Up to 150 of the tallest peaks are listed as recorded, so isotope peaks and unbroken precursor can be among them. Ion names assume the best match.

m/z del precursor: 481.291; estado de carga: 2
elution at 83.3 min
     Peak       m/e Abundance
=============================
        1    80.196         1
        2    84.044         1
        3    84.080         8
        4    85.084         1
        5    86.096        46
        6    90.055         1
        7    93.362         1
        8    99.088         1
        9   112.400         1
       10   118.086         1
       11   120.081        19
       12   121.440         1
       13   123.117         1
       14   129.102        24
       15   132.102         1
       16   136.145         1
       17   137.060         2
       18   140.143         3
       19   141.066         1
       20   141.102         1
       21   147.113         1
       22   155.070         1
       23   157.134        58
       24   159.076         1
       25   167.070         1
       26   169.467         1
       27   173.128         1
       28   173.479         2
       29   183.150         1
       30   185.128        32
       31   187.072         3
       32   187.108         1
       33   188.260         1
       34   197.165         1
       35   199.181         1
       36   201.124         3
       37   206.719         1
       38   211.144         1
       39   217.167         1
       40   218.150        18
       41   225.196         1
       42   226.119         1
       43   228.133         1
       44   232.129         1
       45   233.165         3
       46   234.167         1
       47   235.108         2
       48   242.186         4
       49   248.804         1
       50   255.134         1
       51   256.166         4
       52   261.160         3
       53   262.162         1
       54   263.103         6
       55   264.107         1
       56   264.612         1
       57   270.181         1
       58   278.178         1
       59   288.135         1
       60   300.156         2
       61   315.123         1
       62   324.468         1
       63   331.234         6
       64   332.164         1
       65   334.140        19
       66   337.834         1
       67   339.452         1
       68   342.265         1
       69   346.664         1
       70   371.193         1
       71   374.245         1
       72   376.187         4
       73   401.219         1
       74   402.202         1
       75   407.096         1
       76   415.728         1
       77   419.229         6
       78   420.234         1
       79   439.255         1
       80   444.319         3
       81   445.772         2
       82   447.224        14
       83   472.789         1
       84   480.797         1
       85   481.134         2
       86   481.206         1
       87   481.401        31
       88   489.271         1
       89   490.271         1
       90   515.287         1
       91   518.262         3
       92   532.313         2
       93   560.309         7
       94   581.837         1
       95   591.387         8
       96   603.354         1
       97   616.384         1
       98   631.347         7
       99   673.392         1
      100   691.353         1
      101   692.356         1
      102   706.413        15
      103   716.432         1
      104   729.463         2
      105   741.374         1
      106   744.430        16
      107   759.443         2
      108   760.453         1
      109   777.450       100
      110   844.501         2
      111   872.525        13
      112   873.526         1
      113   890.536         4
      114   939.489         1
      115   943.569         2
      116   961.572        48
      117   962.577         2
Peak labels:
- y1 +A, 90.055
- y2 +K, 218.150
- y3 +L, 331.234
- y4 +L, 444.319
- y5 +F, 591.387
- y6 +D, 706.413
- y7 +A, 777.450
- b2 +LA, 185.128
- b3 +A, 256.166
- b4 +D, 371.193
- b5 +F, 518.262
- b6 +L, 631.347
- b7 +L, 744.430
- b8 +K, 872.525
- y2-NH3, 201.124
- y7-H2O, 759.443
- a2, 157.134
- a6, 603.354
- a7, 716.432
- p, 961.572
- internal-AD-CO, 159.076
- internal-AD, 187.072
- internal-FL-CO, 233.165
- internal-DF-CO, 235.108
- internal-LK, 242.186
- internal-FL, 261.160
- internal-DF, 263.103
- internal-ADF, 334.140
- internal-FLL, 374.245
- internal-DFL, 376.187
- internal-ADFL, 447.224
- internal-DFLL, 489.271
- imm(K-NH3), 84.080
- imm(L/I), 86.096
- imm(F), 120.081
- imm(K-NH3) iso1, 85.084
- internal-FL-CO iso1, 234.167
- internal-FL iso1, 262.162
- internal-DF iso1, 264.107
- internal-DFLL iso1, 490.271
- b8 iso1, 873.526
- p iso1, 962.577
Suggested sequence: LAADFLLKA
Confidence: 95%
Could also be: none
Modifications: none
Matched intensity: 79%
Protein match: Methylmalonic aciduria type A protein, mitochondrial (MMAA, Q8IVH4)
Position in protein: 405-413
Precursor neutral mass: 960.567 Da
Order not shown by the fragments: L1-A2

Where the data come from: The sample analysed here came from Homo sapiens. Sample conditions: run type: fraction series; strain: SK-N-MC expressing HLA-A*02:01; material: cells; health: Ewing sarcoma; treatment: untreated; extract: HLA class I peptides (bb7.2 immunoprecipitation); fraction: 10. No protease digestion was performed before the peptides were measured. Instrument = Orbitrap Fusion.